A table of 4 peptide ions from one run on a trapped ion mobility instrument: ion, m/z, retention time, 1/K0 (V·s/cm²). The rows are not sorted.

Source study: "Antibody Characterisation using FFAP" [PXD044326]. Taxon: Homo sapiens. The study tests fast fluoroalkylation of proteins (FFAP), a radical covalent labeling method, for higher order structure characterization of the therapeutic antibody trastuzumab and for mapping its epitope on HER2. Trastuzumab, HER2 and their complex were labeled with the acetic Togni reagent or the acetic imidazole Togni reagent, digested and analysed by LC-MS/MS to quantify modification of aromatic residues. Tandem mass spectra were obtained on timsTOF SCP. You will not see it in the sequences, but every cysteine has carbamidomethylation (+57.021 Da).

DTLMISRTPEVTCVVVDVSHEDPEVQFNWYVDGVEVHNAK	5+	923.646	32.2	1.026
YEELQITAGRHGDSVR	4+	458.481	14.3	0.816
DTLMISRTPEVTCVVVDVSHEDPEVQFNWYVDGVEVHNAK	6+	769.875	32.2	0.996
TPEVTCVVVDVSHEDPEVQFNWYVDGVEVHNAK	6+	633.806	30.8	0.903